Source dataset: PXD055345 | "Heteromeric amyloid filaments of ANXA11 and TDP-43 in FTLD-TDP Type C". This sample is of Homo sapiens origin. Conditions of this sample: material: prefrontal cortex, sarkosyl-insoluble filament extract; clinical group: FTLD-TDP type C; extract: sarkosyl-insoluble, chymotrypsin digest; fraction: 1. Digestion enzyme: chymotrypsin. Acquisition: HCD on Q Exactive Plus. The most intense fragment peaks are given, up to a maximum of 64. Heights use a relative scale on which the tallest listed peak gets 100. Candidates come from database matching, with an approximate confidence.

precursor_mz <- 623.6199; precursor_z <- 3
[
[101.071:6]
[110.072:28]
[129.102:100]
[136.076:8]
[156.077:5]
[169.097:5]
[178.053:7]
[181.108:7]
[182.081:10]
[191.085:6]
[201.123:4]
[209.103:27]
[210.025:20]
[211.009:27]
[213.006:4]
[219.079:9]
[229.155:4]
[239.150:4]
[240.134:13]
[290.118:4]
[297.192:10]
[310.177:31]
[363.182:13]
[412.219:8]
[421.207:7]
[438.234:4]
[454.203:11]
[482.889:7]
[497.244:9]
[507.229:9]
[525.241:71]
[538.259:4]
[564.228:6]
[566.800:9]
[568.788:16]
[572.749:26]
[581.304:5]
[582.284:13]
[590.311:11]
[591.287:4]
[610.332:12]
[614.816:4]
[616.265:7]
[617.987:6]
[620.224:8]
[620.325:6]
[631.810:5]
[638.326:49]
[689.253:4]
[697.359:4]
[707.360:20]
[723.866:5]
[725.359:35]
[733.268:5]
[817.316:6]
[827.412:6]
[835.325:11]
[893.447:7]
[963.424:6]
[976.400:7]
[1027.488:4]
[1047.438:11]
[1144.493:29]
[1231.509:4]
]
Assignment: HATSGALSPAKDC(+47.98)GSQKY
Reliability: good
Also possible: none close
Elemental formula: C76H121N23O30S
Monoisotopic mass: 1867.8370 Da
Explained intensity: 59%
Protein match: Gap junction alpha-1 protein (GJA1, P17302)
Protein positions: 248-265
Species: Homo sapiens
Fragment assignments:
[
[101.071:6] imm Q
[110.072:28] imm H
[129.102:100] n/a
[136.076:8] imm Y
[156.077:5] n/a
[169.097:5] int PA
[178.053:7] n/a
[181.108:7] a2
[182.081:10] y1
[191.085:6] n/a
[201.123:4] int LS
[209.103:27] b2
[210.025:20] n/a
[211.009:27] n/a
[213.006:4] n/a
[219.079:9] n/a
[229.155:4] n/a
[239.150:4] n/a
[240.134:13] n/a
[290.118:4] n/a
[297.192:10] int PAK
[310.177:31] y2
[363.182:13] b8 2+
[412.219:8] int PAKD
[421.207:7] y3-NH3
[438.234:4] y3
[454.203:11] b5
[482.889:7] n/a
[497.244:9] a6
[507.229:9] b6-H2O
[525.241:71] b6
[538.259:4] n/a
[564.228:6] n/a
[566.800:9] n/a
[568.788:16] b12 2+
[572.749:26] y10 2+
[581.304:5] n/a
[582.284:13] y5
[590.311:11] n/a
[591.287:4] n/a
[610.332:12] a7
[614.816:4] n/a
[616.265:7] y11 2+
[617.987:6] n/a
[620.224:8] n/a
[620.325:6] n/a
[631.810:5] n/a
[638.326:49] b7
[689.253:4] n/a
[697.359:4] a8
[707.360:20] n/a
[723.866:5] n/a
[725.359:35] b8
[733.268:5] n/a
[817.316:6] n/a
[827.412:6] n/a
[835.325:11] n/a
[893.447:7] b10
[963.424:6] n/a
[976.400:7] y8
[1027.488:4] n/a
[1047.438:11] y9
[1144.493:29] y10
[1231.509:4] y11
]